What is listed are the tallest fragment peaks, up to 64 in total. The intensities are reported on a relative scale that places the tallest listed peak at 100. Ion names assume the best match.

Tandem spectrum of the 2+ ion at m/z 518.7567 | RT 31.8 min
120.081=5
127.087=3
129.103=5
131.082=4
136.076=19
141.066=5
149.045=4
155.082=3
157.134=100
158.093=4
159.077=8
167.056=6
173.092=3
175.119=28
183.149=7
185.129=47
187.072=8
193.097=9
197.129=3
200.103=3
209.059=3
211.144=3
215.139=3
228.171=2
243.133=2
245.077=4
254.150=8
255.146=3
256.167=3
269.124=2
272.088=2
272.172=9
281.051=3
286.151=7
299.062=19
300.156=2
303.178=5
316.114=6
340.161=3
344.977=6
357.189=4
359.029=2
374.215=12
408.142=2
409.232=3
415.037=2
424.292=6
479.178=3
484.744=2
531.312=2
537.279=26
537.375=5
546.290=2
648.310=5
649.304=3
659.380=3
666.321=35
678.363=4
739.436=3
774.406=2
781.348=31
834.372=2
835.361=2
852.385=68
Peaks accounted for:
mz,ion
175.119,y1+ +R
303.178,y2+ +Q
374.215,y3+ +A
537.279,y4+ +Y
666.321,y5+ +E
781.348,y6+ +D
852.385,y7+ +A
185.129,b2+ +AL
256.167,b3+ +A
158.093,y1-NH3+
286.151,y2-NH3+
357.189,y3-NH3+
648.310,y5-H2O+
834.372,y7-H2O+
835.361,y7-NH3+
157.134,a2+
228.171,a3+
159.077,internal AD-CO
187.072,internal AD
200.103,internal AQ
245.077,internal DE
300.156,internal LAD
316.114,internal ADE
408.142,internal DEY
479.178,internal ADEY
136.076,imm. Y
Potential peptides:
* ALADEYAQR [99%]
PTMs: none
Molecular formula: C44H69N13O16
Precursor error: +0.3 ppm
Explained intensity: 73%
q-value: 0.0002
Order not fixed by the main ion series: A1-L2

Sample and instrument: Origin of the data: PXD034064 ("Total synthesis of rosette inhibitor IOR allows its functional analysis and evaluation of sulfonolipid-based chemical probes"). Photoaffinity probe (7.5 µM) labelling with UV crosslinking, then click chemistry to biotin-TAMRA. Streptavidin enrichment with on-bead trypsin/Lys-C digestion, or in-gel digestion. Nano-LC on a 50 cm C18 column, DDA on Q Exactive Plus/HF. Digest: trypsin.